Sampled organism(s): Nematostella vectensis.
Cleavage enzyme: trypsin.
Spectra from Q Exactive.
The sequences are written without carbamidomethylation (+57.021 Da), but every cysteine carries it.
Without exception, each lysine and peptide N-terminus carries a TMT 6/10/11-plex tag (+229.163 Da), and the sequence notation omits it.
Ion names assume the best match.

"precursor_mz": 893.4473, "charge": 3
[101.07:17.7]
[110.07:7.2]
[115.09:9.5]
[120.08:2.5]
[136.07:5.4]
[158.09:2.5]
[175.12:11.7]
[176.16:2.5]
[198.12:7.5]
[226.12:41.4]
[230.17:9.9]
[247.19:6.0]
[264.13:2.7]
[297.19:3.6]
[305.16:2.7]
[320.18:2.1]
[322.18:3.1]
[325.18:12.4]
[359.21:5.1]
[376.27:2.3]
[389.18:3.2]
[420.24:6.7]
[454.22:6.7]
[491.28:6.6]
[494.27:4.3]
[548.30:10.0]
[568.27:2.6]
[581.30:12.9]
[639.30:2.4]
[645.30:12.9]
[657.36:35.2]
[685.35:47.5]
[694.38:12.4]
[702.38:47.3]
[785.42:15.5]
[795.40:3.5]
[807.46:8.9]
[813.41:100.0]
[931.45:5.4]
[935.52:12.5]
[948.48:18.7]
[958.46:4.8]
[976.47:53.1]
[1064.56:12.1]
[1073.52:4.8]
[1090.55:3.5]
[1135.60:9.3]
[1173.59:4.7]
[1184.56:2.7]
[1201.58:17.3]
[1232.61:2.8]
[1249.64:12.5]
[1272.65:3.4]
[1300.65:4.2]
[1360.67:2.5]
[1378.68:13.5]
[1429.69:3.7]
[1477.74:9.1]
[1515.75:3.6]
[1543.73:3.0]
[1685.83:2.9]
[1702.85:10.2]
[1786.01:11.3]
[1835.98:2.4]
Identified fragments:
m/z 175.12: y(1)
m/z 322.18: y(2)
m/z 494.27: y(4)
m/z 581.30: y(5)
m/z 694.38: y(6)
m/z 807.46: y(7)
m/z 935.52: y(8)
m/z 1064.56: y(9)
m/z 1135.60: y(10)
m/z 1249.64: y(11)
m/z 1378.68: y(12)
m/z 1477.74: y(13)
m/z 1702.85: y(15)
m/z 420.24: b(1)
m/z 491.28: b(2)
m/z 548.30: b(3)
m/z 685.35: b(4)
m/z 813.41: b(5)
m/z 976.47: b(6)
m/z 1073.52: b(7)
m/z 1201.58: b(8)
m/z 1300.65: b(9)
m/z 1429.69: b(10)
m/z 1543.73: b(11)
m/z 158.09: y(1)-NH3
m/z 305.16: y(2)-NH3
m/z 1232.61: y(11)-NH3
m/z 1360.67: y(12)-H2O
m/z 1685.83: y(15)-NH3
m/z 795.40: b(5)-H2O
m/z 958.46: b(6)-H2O
m/z 1184.56: b(8)-NH3
m/z 657.36: a(4)
m/z 785.42: a(5)
m/z 948.48: a(6)
m/z 1173.59: a(8)
m/z 1272.65: a(9)
m/z 198.12: int PQ-CO
m/z 226.12: int PQ
m/z 325.18: int PQV
m/z 389.18: int QYP
m/z 454.22: int PQVE
m/z 568.27: int PQVEN
m/z 639.30: int PQVENA
m/z 101.07: immonium Q
m/z 110.07: immonium H
m/z 120.08: immonium F
m/z 136.07: immonium Y
m/z 230.17: cleaved tag
Best match: W[+3.9949]AGHQYPQVENAEQLLSTAFR - 90%
Modifications: oxidation to kynurenine on W1
Chemical formula: C117[13C]4H181N32[15N]O36
Calculated monoisotopic mass: 2677.3452 Da
Share of listed intensity explained: 84%
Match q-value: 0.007
Precursor neutral mass: 2677.320 Da
Order not fixed by the main ion series: T18-A19